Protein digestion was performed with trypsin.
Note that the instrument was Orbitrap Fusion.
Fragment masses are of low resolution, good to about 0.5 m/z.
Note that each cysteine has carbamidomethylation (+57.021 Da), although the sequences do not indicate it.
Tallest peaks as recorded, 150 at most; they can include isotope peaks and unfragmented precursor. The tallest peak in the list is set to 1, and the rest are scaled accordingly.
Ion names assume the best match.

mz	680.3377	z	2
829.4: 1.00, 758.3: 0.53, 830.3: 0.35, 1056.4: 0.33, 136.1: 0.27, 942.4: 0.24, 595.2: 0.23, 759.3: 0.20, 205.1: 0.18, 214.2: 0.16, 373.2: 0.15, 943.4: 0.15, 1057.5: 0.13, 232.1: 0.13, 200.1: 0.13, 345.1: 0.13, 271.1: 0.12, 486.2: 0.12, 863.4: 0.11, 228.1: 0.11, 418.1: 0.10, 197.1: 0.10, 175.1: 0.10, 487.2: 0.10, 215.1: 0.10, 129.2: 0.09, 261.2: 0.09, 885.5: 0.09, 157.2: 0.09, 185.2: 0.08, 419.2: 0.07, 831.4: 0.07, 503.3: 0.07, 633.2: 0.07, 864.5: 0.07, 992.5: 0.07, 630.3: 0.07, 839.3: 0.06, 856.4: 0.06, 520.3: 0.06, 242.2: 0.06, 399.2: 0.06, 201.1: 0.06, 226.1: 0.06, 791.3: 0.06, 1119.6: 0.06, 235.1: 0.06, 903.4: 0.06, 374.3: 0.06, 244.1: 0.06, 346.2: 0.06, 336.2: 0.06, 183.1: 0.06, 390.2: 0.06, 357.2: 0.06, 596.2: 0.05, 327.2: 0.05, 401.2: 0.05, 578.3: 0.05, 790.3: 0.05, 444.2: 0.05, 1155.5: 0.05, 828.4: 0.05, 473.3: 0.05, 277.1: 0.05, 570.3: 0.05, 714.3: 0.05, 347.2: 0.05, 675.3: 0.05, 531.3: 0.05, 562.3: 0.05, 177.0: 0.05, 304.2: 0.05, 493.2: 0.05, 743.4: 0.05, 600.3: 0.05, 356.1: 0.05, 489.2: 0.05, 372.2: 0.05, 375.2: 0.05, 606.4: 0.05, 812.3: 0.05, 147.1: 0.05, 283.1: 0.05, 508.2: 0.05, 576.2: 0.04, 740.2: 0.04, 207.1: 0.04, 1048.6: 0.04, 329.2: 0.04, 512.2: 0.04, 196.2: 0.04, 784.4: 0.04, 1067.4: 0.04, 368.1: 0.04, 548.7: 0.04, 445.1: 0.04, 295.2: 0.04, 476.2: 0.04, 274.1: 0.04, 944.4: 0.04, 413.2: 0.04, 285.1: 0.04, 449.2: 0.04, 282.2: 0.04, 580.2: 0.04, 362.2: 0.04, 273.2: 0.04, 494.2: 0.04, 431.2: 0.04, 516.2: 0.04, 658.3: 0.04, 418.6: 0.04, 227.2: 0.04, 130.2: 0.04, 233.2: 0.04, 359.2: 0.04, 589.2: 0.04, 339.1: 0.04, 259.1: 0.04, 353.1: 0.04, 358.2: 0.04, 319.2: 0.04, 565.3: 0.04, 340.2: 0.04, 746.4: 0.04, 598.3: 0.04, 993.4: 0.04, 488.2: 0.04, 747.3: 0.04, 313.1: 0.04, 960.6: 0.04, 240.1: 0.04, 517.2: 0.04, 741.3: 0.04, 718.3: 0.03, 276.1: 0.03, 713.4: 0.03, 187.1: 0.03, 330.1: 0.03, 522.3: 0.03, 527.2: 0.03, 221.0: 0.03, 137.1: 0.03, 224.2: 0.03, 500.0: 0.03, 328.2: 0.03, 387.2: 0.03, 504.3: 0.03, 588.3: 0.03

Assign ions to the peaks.
ion	m/z
y1	175.1
y2	232.1
y4	508.2
y5	595.2
y6	758.3
y7	829.4
y8	942.4
y9	1056.4
y10	1155.5
b2	205.1
b3	304.2
b4	418.1
b5	531.3
y1-H2O	157.2
y7-NH3	812.3
b2-H2O	187.1
b4-NH3	401.2
a2	177.0
a4	390.2
a5	503.3
Imm-Y	136.1
y5 iso1	596.2
y6 iso1	759.3
y7 iso1	830.3
y8 iso1	943.4
y9 iso1	1057.5

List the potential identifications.
FGVNIAYSFEGR (99%)

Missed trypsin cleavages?
No site was missed.

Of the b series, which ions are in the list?
b2, b3, b4 and b5.